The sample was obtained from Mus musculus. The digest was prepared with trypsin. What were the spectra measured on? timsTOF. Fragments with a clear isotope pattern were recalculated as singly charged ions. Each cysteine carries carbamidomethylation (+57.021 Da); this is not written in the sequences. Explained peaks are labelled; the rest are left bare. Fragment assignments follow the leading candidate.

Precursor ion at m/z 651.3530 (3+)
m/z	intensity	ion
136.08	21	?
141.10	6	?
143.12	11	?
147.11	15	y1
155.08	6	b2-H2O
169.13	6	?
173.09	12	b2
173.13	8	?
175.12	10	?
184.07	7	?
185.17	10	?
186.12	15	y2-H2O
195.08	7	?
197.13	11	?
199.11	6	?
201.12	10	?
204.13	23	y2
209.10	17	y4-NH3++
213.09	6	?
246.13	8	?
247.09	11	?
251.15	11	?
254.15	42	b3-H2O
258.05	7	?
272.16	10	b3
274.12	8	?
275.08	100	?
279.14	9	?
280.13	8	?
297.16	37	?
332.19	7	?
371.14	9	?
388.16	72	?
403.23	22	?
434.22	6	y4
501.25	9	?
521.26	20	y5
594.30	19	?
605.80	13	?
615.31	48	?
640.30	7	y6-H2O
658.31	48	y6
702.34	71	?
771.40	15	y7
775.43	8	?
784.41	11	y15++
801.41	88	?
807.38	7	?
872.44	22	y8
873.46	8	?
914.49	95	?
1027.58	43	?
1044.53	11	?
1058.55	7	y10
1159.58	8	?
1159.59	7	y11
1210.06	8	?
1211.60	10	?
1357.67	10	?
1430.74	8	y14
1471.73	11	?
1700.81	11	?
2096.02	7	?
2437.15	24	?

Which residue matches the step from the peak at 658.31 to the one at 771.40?
Subtraction gives 113.09, which matches the residue mass of leucine or isoleucine (L/I) (113.08).

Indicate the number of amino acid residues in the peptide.
19 residues.

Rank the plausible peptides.
ATVIHATVTSVTLHSTEGK, firm

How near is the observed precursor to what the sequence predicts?
The error is -0.1 ppm relative to the theoretical m/z of 651.3531.

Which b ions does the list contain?
b2 and b3.

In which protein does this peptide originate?
Prenylcysteine oxidase 1-like (Pcyox1l, Q8C7K6), residues 259 to 277.